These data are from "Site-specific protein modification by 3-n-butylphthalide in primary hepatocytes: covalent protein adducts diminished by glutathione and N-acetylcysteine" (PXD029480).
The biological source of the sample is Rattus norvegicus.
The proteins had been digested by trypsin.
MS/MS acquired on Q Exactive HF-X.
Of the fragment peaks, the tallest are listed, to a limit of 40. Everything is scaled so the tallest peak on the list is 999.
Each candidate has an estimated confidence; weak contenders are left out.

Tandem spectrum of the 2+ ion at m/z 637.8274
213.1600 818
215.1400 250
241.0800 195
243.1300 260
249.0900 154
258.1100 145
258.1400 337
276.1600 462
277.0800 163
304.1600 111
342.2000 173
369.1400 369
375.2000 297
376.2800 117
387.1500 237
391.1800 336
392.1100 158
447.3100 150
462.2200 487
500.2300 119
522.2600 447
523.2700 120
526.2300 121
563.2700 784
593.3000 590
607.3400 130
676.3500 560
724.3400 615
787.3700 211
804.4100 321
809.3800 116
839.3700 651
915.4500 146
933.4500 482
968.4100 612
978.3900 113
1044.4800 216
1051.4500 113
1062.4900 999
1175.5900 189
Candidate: VLEEQLTADEK
Confidence in the match: firm
Modifications: none
Formula: C54H91N13O22
Explained intensity: 58%
Backbone bonds with an ion: 9 of 10
From protein: Glutaryl-CoA dehydrogenase, mitochondrial (Gcdh, A6IY64)
Position in protein: 64-74
Protein's organism: Rattus norvegicus
Precursor neutral mass: 1273.640 Da
Termini: one end was not made by the enzyme
Order taken from the database: E10-K11
Annotation:
mz,ion
213.1600,b2
215.1400,internal LT
258.1100,internal EQ
258.1400,y2-H2O
276.1600,y2
342.2000,b3
369.1400,internal EEQ-H2O
387.1500,internal EEQ
391.1800,y3
462.2200,y4
563.2700,y5
676.3500,y6
787.3700,y7-NH3
804.4100,y7
915.4500,y8-H2O
933.4500,y8
1044.4800,y9-H2O
1062.4900,y9
1175.5900,y10